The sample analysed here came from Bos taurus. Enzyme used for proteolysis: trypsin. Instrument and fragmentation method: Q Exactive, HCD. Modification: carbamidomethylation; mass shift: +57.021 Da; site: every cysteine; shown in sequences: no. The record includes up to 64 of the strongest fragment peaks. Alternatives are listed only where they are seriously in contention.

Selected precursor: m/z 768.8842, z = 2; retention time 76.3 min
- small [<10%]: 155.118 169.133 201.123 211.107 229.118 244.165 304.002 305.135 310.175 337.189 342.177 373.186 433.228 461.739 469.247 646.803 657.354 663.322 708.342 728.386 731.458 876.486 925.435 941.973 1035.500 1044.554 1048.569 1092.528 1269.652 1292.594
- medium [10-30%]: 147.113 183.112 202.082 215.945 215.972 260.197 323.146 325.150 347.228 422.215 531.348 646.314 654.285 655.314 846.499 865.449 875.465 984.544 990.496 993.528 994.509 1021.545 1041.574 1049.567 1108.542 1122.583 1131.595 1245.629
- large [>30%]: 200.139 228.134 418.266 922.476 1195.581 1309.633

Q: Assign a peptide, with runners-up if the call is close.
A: NLNSDM[Oxidation]DSILASLK, probability 0.99

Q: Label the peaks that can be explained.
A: 147.113 (y1); 183.112 (int SI-H2O); 200.139 (a2); 201.123 (int SI); 202.082 (int NS); 211.107 (b2-NH3); 228.134 (b2); 260.197 (y2); 325.150 (b3-NH3); 342.177 (b3); 347.228 (y3); 418.266 (y4); 531.348 (y5); 646.314 (y12-H2O^2+); 646.803 (y12-NH3^2+); 655.314 (y12^2+); 731.458 (y7); 846.499 (y8); 993.528 (y9); 1044.554 (y10-CH4SO); 1108.542 (y10); 1131.595 (y11-CH4SO); 1195.581 (y11); 1245.629 (y12-CH4SO); 1292.594 (y12-NH3); 1309.633 (y12)
Looks chimeric with: GQHVPGSPFQFTVGPLGEGGAHK (3+), giving 323.146 (b3); 422.215 (b4); 663.322 (b7); 865.449 (y9); 922.476 (y10); 1021.545 (y11); 1035.500 (b10); 1122.583 (y12); 1269.652 (y13)